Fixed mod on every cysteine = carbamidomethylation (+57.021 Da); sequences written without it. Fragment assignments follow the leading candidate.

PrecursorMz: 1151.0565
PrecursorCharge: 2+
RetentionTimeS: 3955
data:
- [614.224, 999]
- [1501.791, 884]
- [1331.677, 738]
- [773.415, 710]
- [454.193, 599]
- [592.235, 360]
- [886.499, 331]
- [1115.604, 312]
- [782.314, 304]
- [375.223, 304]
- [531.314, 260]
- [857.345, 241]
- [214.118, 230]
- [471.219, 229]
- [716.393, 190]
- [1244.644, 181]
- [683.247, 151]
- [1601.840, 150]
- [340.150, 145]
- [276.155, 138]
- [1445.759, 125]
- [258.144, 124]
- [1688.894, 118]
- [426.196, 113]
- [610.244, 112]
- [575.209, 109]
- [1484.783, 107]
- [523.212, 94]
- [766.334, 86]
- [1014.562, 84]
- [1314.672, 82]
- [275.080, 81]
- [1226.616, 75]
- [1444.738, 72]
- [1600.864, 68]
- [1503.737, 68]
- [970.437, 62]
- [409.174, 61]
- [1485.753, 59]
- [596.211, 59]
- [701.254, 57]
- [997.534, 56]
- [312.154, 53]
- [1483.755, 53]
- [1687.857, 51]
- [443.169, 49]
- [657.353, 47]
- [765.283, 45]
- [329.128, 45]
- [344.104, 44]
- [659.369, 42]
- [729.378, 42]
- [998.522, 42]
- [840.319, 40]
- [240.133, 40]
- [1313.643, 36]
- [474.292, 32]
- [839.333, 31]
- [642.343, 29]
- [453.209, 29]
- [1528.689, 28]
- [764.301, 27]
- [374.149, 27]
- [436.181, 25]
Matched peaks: [(276.155, "y2 +EK"), (375.223, "y3 +V"), (474.292, "y4 +V"), (531.314, "y5 +G"), (659.369, "y6 +Q"), (716.393, "y7 +G"), (773.415, "y8 +G"), (886.499, "y9 +L"), (1014.562, "y10 +Q"), (1115.604, "y11 +T"), (1244.644, "y12 +E"), (1331.677, "y13 +S"), (1501.791, "y15 +GL"), (1600.864, "y16 +V"), (340.150, "b3 +(pyro)-QEV"), (454.193, "b4 +N"), (614.224, "b5 +C"), (701.254, "b6 +S"), (857.345, "b8 +VG"), (970.437, "b9 +L"), (1528.689, "b14"), (258.144, "y2-18"), (642.343, "y6-17"), (997.534, "y10-17"), (436.181, "b4-18"), (596.211, "b5-18"), (683.247, "b6-18"), (782.314, "b7-18"), (839.333, "b8-18"), (840.319, "b8-17"), (312.154, "a3"), (426.196, "a4"), (214.118, "int(VN)"), (275.080, "int(NC)"), (374.149, "int(VNC)")]
Sequence: (pyro)-QEVNCSVGLSETQLGGQGVVEK
P(correct): 99%
Other possibilities: none
PTMs: cyclisation to pyroglutamate on the N-terminus; Mass error: +1.3 ppm; Share of listed intensity explained: 76%; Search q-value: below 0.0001; Organism: Sordaria macrospora; Precursor neutral mass: 2300.098 Da; Residues whose order the peaks leave open: Q1-V3, E21-K22

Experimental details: The sample is from Sordaria macrospora. Sample details: strain: R19027 (wild type); genotype: wild type; genome: PRJNA391581; material: mycelium; time: 7 days; medium: BMM liquid medium; method: trypsin digestion, pH 8. Cleavage enzyme: trypsin.